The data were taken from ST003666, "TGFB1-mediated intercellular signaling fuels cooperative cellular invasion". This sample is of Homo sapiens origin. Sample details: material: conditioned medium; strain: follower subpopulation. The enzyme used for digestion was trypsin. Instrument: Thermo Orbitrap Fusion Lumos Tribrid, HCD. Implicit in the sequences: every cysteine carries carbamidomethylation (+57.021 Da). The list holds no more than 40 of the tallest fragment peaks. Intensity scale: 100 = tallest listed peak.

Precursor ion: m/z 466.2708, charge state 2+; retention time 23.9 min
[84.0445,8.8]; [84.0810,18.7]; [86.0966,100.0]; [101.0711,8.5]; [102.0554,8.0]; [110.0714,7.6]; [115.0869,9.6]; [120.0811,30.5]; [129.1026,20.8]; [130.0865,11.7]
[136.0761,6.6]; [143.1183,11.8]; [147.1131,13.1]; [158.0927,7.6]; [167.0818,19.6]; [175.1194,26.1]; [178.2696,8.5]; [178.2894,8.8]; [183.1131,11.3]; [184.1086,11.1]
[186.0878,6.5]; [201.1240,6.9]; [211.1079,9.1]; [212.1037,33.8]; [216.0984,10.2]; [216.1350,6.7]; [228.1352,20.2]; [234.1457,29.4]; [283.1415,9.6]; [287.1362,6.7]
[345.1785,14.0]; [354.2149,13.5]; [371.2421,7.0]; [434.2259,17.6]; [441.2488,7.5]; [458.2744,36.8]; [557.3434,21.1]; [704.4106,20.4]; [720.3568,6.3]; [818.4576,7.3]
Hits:
1. INFVSPVR | firm, 99%
Elemental formula: C43H70N12O11 | Calculated monoisotopic mass: 930.5287 Da | Mass error: -1.8 ppm | Matched intensity: 48% | Cleavages seen: 6 of 7 | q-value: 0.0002 | From protein: Dipeptidyl peptidase 1 (CTSC, P53634) | Residues: 243-250 | Protein's organism: Homo sapiens | Cleavage: one end was not made by the enzyme | Order not shown by the fragments: P6-V7
Fragment matches:
[84.0445,8.8] ?; [84.0810,18.7] ?; [86.0966,100.0] L/I immonium; [101.0711,8.5] ?; [102.0554,8.0] ?; [110.0714,7.6] ?; [115.0869,9.6] ?; [120.0811,30.5] F immonium; [129.1026,20.8] ?; [130.0865,11.7] ?
[136.0761,6.6] ?; [143.1183,11.8] ?; [147.1131,13.1] ?; [158.0927,7.6] y1-NH3+; [167.0818,19.6] ?; [175.1194,26.1] y1+; [178.2696,8.5] ?; [178.2894,8.8] ?; [183.1131,11.3] ?; [184.1086,11.1] ?
[186.0878,6.5] ?; [201.1240,6.9] ?; [211.1079,9.1] b2-NH3+; [212.1037,33.8] ?; [216.0984,10.2] ?; [216.1350,6.7] ?; [228.1352,20.2] b2+; [234.1457,29.4] ?; [283.1415,9.6] ?; [287.1362,6.7] ?
[345.1785,14.0] ?; [354.2149,13.5] y3-NH3+; [371.2421,7.0] y3+; [434.2259,17.6] ?; [441.2488,7.5] y4-NH3+; [458.2744,36.8] y4+; [557.3434,21.1] y5+; [704.4106,20.4] y6+; [720.3568,6.3] ?; [818.4576,7.3] y7+